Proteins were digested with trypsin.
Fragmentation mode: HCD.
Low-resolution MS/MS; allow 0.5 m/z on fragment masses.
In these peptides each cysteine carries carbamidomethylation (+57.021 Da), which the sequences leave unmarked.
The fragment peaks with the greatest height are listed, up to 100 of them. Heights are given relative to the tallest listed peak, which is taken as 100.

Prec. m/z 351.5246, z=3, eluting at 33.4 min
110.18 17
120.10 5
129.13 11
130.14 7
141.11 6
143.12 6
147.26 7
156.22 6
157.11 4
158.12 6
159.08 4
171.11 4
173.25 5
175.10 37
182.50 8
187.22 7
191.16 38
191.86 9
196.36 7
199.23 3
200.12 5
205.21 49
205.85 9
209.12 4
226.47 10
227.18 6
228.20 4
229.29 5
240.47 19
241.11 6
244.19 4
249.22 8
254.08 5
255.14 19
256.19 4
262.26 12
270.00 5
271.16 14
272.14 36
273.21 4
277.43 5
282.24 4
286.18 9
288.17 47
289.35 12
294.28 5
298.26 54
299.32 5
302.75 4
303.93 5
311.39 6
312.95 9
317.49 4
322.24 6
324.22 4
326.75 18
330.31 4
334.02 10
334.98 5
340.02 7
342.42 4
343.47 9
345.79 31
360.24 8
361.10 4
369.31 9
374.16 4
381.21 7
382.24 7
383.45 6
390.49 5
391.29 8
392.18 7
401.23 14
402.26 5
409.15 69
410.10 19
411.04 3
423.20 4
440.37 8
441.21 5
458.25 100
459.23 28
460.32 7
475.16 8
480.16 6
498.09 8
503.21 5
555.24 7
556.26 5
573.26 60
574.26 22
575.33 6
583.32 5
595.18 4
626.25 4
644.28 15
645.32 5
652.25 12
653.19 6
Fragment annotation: [(175.10, "y1 +R"), (288.17, "y2 +L"), (401.23, "y3 +L"), (458.25, "y4 +G"), (573.26, "y5 +D"), (644.28, "y6 +A"), (391.29, "y7 2+ +H"), (272.14, "b2 +DR"), (409.15, "b3 +H"), (205.21, "b3 2+"), (480.16, "b4 +A"), (240.47, "b4 2+"), (595.18, "b5 +D"), (298.26, "b5 2+"), (652.25, "b6 +G"), (326.75, "b6 2+"), (271.16, "y2-NH3"), (381.21, "a3"), (345.79, "precursor-H2O 3+"), (110.18, "imm H"), (402.26, "y3 13C"), (410.10, "b3 13C"), (459.23, "y4 13C"), (574.26, "y5 13C"), (645.32, "y6 13C"), (653.19, "b6 13C")]
Peptide candidates:
1. DRHADGLLR, probability 99%
Calculated monoisotopic mass: 1051.5523 Da; Matched intensity: 58%; Bonds covered: 7 of 8; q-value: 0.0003; Measured neutral mass: 1051.552 Da